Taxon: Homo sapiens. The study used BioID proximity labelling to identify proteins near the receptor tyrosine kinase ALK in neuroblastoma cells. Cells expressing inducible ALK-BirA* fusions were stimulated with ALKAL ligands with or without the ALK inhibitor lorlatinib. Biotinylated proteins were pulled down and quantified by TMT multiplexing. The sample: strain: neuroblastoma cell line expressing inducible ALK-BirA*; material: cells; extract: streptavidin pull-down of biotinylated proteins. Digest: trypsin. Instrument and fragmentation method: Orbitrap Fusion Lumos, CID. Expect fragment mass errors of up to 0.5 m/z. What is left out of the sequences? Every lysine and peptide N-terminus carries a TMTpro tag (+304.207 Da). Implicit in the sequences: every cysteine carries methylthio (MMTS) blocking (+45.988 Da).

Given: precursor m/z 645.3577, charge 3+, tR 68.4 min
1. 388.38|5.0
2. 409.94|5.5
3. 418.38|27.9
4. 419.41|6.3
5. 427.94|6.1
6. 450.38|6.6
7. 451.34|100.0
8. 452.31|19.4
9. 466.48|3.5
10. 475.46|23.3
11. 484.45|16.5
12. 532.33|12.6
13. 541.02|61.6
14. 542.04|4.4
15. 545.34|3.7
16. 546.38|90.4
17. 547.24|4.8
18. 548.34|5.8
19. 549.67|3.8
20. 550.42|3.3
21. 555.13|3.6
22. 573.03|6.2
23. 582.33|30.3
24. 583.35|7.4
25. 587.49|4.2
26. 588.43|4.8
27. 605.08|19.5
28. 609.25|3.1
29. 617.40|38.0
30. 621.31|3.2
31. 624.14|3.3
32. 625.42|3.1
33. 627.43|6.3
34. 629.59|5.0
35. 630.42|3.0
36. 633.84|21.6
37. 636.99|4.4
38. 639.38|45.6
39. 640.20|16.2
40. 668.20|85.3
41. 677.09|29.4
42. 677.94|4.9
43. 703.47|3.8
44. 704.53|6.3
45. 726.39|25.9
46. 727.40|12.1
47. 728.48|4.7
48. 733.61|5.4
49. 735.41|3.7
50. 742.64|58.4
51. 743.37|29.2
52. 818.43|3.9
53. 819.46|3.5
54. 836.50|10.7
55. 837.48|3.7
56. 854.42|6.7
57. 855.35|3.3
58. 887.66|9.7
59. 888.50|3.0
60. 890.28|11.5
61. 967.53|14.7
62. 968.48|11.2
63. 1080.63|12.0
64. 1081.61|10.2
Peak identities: y1 (451.34), y2 (582.33), y3 (639.38), y4 (726.39), y5 (854.42), b1 (418.38), b4 (735.41), b5 (836.50), b7 (1080.63), b7(2+) (541.02), b8(2+) (605.08), b10(2+) (677.09), b11(2+) (742.64), b5-H2O (818.43), b10-H2O(2+) (668.20), b6-H2O(2+) or y6-H2O(2+) (475.46), y6(2+) or b6(2+) (484.45), y6 or b6 (967.53), b1 isotope (419.41), y1 isotope (452.31), y2 isotope (583.35), y3 isotope (640.20), y4 isotope (727.40), y5 isotope (855.35), b7 isotope (1081.61)
ID: ISETTMLQSGMK
Estimated confidence: confident
Close rivals: none
Modified residues: only the fixed ones | Chemical formula: C70[13C]14H146N16[15N]4O26S2 | Theoretical neutral mass: 1933.0510 Da | Error: +0.2 ppm | Matched intensity: 64% | From protein: Afadin (AFDN, P55196) | Precursor neutral mass: 1933.051 Da | Residues the ladder does not order: S2-T4, M6-L7